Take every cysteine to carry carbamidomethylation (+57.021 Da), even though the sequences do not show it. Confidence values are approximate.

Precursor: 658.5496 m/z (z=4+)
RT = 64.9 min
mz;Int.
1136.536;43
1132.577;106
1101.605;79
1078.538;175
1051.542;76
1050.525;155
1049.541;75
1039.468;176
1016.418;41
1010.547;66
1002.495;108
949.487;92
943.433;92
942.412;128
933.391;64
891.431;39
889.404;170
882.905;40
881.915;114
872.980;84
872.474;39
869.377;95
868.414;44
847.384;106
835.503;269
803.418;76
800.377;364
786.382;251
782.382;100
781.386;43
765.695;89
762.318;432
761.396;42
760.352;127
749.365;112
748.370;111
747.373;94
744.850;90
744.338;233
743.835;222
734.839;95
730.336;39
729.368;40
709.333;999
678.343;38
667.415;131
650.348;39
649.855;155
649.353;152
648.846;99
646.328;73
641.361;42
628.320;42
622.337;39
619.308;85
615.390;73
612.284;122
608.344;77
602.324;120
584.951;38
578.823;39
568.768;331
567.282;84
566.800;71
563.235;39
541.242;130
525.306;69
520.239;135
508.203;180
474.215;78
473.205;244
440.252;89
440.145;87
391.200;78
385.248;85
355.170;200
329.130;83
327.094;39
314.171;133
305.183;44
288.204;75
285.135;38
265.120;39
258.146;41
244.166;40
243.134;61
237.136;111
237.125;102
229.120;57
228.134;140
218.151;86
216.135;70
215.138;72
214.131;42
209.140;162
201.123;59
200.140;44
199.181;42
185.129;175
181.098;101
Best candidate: SKLESTTVN[Deamidated]DHESGIYCPACYAK, more likely than not, 65%
Assignments:
200.140	y2-18
201.123	y2-17
216.135	b2
218.151	y2
258.146	internal-SGI
329.130	internal-CPA
355.170	y6^2
440.252	b4-18
508.203	y8-17^2
541.242	y4
612.284	y5
628.320	b6-18
709.333	y6
729.368	b7-18
734.839	b14-18^2
743.835	b14^2
744.338	b14^2 M+1
800.377	b15^2
869.377	y7
881.915	b16^2

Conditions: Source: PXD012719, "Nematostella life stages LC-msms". Organism of origin: Nematostella vectensis. The digest was prepared with trypsin. Peptides were fragmented with HCD and the spectra were recorded on Q Exactive.